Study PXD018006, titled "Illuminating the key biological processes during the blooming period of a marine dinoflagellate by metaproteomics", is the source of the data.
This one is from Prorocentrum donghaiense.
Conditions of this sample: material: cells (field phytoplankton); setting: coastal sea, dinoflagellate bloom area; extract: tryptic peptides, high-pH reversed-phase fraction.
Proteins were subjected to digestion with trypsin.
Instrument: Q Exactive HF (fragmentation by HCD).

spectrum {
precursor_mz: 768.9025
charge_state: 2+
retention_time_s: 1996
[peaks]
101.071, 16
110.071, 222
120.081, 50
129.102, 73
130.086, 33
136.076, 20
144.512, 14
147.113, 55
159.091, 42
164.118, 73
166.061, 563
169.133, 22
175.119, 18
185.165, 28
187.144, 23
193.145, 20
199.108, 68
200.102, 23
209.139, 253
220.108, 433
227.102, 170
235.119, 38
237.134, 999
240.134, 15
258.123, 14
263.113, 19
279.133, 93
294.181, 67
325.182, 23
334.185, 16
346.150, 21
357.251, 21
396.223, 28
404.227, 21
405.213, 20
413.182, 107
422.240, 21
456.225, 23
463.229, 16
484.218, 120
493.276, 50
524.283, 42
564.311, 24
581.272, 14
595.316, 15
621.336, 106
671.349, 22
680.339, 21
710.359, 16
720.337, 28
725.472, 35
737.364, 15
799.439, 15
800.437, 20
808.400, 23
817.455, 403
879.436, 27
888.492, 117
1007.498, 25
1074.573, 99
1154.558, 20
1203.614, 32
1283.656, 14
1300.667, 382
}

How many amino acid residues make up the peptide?
The peptide has 14 residues.

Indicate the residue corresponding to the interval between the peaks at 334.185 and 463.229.
Subtraction gives 129.044, which matches the residue mass of glutamate (E) (129.043).

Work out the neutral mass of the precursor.
The calculation (m/z − 1.00728) × 2 returns 1535.790 Da.

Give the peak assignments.
  101.07 imm. Q
  110.07 imm. H
  120.08 imm. F
  129.10 y1-H2O
  130.09 y1-NH3
  147.11 y1
  159.09 imm. W
  199.11 internal PE-CO
  200.10 internal AQ
  209.14 a2
  227.10 internal PE
  235.12 internal HP
  237.13 b2
  258.12 internal WA
  294.18 y2
  334.19 b3
  396.22 internal PVGAA
  404.23 y3-H2O
  405.21 y3-NH3
  413.18 internal PEW
  422.24 y3
  463.23 b4
  484.22 internal PEWA
  493.28 y4
  524.28 internal PVGAAQ
  564.31 y5
  581.27 internal PEWAP
  621.34 y6
  680.34 internal PEWAPV
  710.36 y13-H2O²⁺
  817.46 y8
  888.49 y9
  1074.57 y10
  1203.61 y11
  1300.67 y12

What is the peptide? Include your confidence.
VHPEWAPVGAAQFK
Confidence in the match: near certain

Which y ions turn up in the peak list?
y1, y2, y3, y4, y5, y6, y8, y9, y10, y11 and y12.